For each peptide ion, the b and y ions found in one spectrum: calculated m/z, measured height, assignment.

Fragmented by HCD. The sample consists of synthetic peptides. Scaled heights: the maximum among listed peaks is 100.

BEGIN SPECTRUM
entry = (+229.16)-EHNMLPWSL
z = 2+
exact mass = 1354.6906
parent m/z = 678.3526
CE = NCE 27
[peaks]
219.134  3 [y2]
371.181  24 [b4 2+]
405.213  3 [y3]
427.723  27 [b5 2+]
476.250  18 [b6 2+]
496.272  2 [b2]
502.266  56 [y4]
569.289  9 [b7 2+]
610.315  2 [b3]
612.805  14 [b8 2+]
615.350  4 [y5]
741.355  15 [b4]
854.439  100 [b5]
1137.571  2 [b7]
END SPECTRUM

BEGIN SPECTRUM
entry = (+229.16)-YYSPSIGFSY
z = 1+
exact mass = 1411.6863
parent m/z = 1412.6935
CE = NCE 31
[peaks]
393.234  54 [b1]
556.297  67 [b2]
643.329  100 [b3]
770.372  23 [y7]
827.414  81 [b5]
940.498  44 [b6]
997.519  47 [b7]
1144.588  27 [b8]
1231.620  17 [b9]
END SPECTRUM

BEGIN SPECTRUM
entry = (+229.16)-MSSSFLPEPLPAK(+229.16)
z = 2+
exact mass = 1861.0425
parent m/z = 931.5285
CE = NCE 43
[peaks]
361.211  23 [b1]
376.276  47 [y1]
447.313  8 [y2]
448.243  17 [b2]
535.275  19 [b3]
544.366  100 [y3]
622.307  51 [b4]
657.450  6 [y4]
754.502  24 [y5]
769.375  51 [b5]
882.459  26 [b6]
979.512  1 [b7]
980.598  8 [y7]
1108.555  6 [b8]
END SPECTRUM